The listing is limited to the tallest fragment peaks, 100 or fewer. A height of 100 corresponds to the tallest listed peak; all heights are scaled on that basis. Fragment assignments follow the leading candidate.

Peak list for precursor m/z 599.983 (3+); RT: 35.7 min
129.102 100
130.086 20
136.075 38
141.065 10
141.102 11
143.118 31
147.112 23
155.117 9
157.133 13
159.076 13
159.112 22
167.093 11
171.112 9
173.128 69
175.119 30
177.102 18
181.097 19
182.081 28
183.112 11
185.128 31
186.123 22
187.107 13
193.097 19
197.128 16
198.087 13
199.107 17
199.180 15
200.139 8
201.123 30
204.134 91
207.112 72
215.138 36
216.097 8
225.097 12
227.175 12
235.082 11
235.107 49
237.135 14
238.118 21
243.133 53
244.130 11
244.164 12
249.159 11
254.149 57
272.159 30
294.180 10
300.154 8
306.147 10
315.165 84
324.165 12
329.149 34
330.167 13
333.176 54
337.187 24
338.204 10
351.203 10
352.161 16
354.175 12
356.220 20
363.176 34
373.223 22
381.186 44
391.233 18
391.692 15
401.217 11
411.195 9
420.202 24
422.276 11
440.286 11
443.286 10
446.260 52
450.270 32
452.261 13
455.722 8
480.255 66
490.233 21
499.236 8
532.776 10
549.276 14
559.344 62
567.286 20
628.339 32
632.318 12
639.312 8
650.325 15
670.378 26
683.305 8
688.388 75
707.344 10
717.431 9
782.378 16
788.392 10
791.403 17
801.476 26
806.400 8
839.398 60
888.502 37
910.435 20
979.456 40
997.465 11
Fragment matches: 147.112 (y(1) +K); 204.134 (y(2) +G); 333.176 (y(3) +E); 167.093 (y(3)++); 446.260 (y(4) +L); 559.344 (y(5) +L); 688.388 (y(6) +E); 801.476 (y(7) +L); 888.502 (y(8) +S); 187.107 (b(2) +VS); 381.186 (b(3) +H(cam)); 480.255 (b(4) +V); 567.286 (b(5) +S); 782.378 (b(8) +TGG); 391.692 (b(8)++); 839.398 (b(9) +G); 420.202 (b(9)++); 910.435 (b(10) +A); 455.722 (b(10)++); 997.465 (b(11) +S); 499.236 (b(11)++); 129.102 (y(1)-H2O); 130.086 (y(1)-NH3); 186.123 (y(2)-H2O); 315.165 (y(3)-H2O); 670.378 (y(6)-H2O); 549.276 (b(5)-H2O); 650.325 (b(6)-H2O); 707.344 (b(7)-H2O); 354.175 (b(7)-H2O++); 411.195 (b(9)-H2O++); 979.456 (b(11)-H2O); 490.233 (b(11)-H2O++); 159.112 (a(2)); 452.261 (a(4)); 141.065 (TG-H2O internal); 159.076 (TG internal); 173.128 (SL-CO internal); 183.112 (SL-H2O internal); 198.087 (TGG-H2O internal); 199.180 (LL-CO internal); 201.123 (SL internal); 215.138 (LE-CO internal); 216.097 (TGG internal); 227.175 (LL internal); 243.133 (LE internal); 254.149 (ASL-H2O internal); 272.159 (ASL internal); 300.154 (LEG internal); 330.167 (SLE internal); 338.204 (LEL-H2O internal); 356.220 (LEL internal)
Proposed peptide: VSH(cam)VSTGGGASLELLEGK
Confidence: 0.35
Other contenders: (cam)-VSHVSTGGGASLELLEGK (0.25)
Localization is not certain.

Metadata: Enzyme: trypsin. Note that fragmentation was by HCD.